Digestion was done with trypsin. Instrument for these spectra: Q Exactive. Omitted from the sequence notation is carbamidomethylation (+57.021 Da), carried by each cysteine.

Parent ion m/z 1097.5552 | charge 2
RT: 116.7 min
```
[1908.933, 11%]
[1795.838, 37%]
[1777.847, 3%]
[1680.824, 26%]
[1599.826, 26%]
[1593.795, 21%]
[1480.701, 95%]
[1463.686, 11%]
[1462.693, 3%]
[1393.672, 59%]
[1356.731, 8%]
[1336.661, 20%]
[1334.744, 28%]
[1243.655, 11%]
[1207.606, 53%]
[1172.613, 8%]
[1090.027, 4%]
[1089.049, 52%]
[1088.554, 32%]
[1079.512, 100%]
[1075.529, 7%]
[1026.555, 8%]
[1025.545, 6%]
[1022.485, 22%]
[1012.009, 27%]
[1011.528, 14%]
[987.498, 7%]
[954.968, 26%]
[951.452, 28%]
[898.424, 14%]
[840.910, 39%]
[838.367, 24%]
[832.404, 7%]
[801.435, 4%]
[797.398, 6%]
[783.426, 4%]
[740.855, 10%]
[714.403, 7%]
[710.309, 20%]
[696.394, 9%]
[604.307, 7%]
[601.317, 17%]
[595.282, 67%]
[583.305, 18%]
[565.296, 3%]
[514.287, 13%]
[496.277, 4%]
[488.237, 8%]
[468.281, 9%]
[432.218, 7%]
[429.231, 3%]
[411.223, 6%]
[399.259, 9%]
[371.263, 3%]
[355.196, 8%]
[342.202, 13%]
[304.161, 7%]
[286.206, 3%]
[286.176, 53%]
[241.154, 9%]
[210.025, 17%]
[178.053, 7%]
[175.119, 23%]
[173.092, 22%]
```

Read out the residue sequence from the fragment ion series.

The 2+ precursor at m/z 1097.5552 corresponds to a neutral mass of 2193.096 Da.

y series | from C-terminus | start H2O + H+ (19.018):
y1 175.119: +156.101 = R
y2 304.161: +129.042 = E
y3 432.218: +128.057 = Q
y4 595.282: +163.064 = Y
y5 710.309: +115.027 = D
y6 838.367: +128.058 = Q
y7 951.452: +113.085 = L/I
y8 1022.485: +71.033 = A
y9 1079.512: +57.027 = G
y10 1207.606: +128.094 = K
y11 1336.661: +129.055 = E
y12 1393.672: +57.011 = G
y13 1480.701: +87.029 = S
y14 1593.795: +113.094 = L/I
y15 1680.824: +87.029 = S
y16 1795.838: +115.014 = D
y17 1908.933: +113.095 = L/I
Taking the last y ion from MH+ leaves 285.17 = a gap, not read here

Here is the b series, read from the N-terminus and starting from a proton (1.007):
b2 173.092: +172.085 = possibly A + T
b3 286.176: +113.084 = L/I
b4 399.259: +113.083 = L/I
b5 514.287: +115.028 = D
b6 601.317: +87.030 = S
b7 714.403: +113.086 = L/I
b8 801.435: +87.032 = S
b(n) 987.498: +186.063 = possibly W, or A + D, or E + G
b(n) 1172.613: +185.115 = possibly G + K
b(n) 1243.655: +71.042 = A
b(n) 1356.731: +113.076 = L/I
b(n) 1599.826: +243.095 = possibly D + Q, or E + N, or G + W

The steps fix [172.085 Da]LLDSLSGEKGALQDYQER, where a mass stands for residues that they leave open. L stands for leucine or isoleucine, which have the same mass.

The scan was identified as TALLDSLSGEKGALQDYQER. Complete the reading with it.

Gap 172.085 -> TA (172.085)
Total: 2193.091 Da calculated, 2193.096 Da from the precursor.

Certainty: very strong
Explained peaks:
- 173.092: b2
- 175.119: y1
- 286.176: b3
- 304.161: y2
- 342.202: int. LLD
- 371.263: a4
- 399.259: b4
- 429.231: int. LLDS
- 432.218: y3
- 496.277: b5-H2O
- 514.287: b5
- 583.305: b6-H2O
- 595.282: y4
- 601.317: b6
- 604.307: y10++
- 696.394: b7-H2O
- 710.309: y5
- 714.403: b7
- 740.855: y13++
- 783.426: b8-H2O
- 797.398: y14++
- 801.435: b8
- 832.404: y15-NH3++
- 838.367: y6
- 840.910: y15++
- 898.424: y16++
- 951.452: y7
- 954.968: y17++
- 987.498: b10
- 1022.485: y8
- 1079.512: y9
- 1088.554: precursor-H2O++
- 1089.049: precursor-NH3++
- 1172.613: b12
- 1207.606: y10
- 1243.655: b13
- 1336.661: y11
- 1356.731: b14
- 1393.672: y12
- 1462.693: y13-H2O
- 1463.686: y13-NH3
- 1480.701: y13
- 1593.795: y14
- 1599.826: b16
- 1680.824: y15
- 1777.847: y16-H2O
- 1795.838: y16
- 1908.933: y17